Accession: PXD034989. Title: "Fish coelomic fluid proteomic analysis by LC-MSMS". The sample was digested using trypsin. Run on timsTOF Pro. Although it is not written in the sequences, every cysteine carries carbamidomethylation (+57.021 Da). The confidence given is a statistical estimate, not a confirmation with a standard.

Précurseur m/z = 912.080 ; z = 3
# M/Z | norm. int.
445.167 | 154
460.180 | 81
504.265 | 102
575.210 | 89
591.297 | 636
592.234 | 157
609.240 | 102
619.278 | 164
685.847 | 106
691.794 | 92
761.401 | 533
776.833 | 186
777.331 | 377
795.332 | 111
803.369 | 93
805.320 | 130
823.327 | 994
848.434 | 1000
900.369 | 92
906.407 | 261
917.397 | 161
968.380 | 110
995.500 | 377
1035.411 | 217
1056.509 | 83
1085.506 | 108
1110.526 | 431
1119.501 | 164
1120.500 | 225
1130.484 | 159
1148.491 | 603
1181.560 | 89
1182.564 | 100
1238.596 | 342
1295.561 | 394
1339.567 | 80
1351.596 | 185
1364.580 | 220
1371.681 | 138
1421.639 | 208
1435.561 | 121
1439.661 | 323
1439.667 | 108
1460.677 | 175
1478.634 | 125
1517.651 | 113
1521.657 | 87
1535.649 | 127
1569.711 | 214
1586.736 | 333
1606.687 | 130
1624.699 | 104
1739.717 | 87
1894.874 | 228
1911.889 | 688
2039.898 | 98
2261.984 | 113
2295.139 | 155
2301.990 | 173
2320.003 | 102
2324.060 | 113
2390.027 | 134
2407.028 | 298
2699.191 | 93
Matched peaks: 504.265 y4, 591.297 y5 +S, 761.401 y7 +GI, 848.434 y8 +S, 995.500 y9 +F, 1110.526 y10 +D, 1181.560 y11 +A, 1238.596 y12 +G, 1439.667 y14 +SN, 1586.736 y15 +F, 1911.889 y18 +PDI, 2320.003 y22, 2407.028 y23 +S, 619.278 b6, 823.327 b8 +GM[+15.9949], 1035.411 b10 +PD, 1148.491 b11 +I, 1295.561 b12 +F, 1624.699 b16, 1739.717 b17 +D, 1421.639 y14-H2O, 1569.711 y15-NH3, 1894.874 y18-NH3, 2301.990 y22-H2O, 2390.027 y23-NH3, 805.320 b8-H2O, 1130.484 b11-H2O, 1364.580 b13-H2O, 1478.634 b14-H2O, 1535.649 b15-H2O, 1606.687 b16-H2O, 795.332 a8, 1120.500 a11, 906.407 p-NH3^3+, 1182.564 y11 M+1
Top candidate: DVLSGM[+15.9949]GM[+15.9949]PDIFSNGADFSGISEDLK
Confidence in the match: very high
Alternative assignments: none in contention
Elemental formula: C116H180N28O44S2 | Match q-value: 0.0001 | Order not shown by the fragments: D1-L3, G5-M6, G7-M8, P9-D10, S13-N14, G20-I21, E23-K26